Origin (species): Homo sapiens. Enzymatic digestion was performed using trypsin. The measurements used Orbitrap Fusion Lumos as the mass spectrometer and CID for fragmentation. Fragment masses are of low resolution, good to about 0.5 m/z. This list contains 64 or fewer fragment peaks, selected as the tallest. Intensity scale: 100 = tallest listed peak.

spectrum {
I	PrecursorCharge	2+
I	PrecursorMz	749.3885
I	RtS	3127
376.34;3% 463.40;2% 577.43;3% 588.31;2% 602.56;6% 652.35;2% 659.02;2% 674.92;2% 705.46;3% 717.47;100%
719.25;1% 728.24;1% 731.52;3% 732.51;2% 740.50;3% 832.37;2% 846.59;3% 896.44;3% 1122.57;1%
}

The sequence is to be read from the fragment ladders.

The precursor at m/z 749.3885, charge 2+, has a neutral mass of 1496.762 Da.

We read the y series from the C-terminus, starting from water plus a proton (19.018):
y1 376.34: +357.32 = K(+229.16)
y3 602.56: +226.22 = maybe E + P, or L/I + L/I; order not shown
y4 717.47: +114.91 = D
y5 846.59: +129.12 = E
From the end of the y ladder to the whole peptide (MH+): 651.18 = an unread stretch

We read the b series from the N-terminus, starting from a proton (1.007):
b? 652.35: +651.34 = an unread stretch
b? 896.44: +244.09 = maybe D + E, or F + P, or L/I + M, or M(+15.99) + P; order not shown
b? 1122.57: +226.13 = maybe E + P, or L/I + L/I; order not shown
The gap from the last b ion to the whole peptide (MH+, less water) is 357.19, which corresponds to K(+229.16)

What the steps support is <gap 651.34>ED<gap 226.13>K(tmt); they leave the rest open.

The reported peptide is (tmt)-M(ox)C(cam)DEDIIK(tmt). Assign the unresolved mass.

651.34 = (tmt)-M(ox)C(cam)D (calculated 651.256)
226.13 = II (calculated 226.168)
Calculated mass 1496.762 Da; observed 1496.762 Da.

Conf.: 98%
Peaks accounted for: 376.34 [y1] | 602.56 [y3] | 717.47 [y4] | 846.59 [y5] | 652.35 [b3] | 896.44 [b5] | 1122.57 [b7] | 740.50 [prec-H2O++]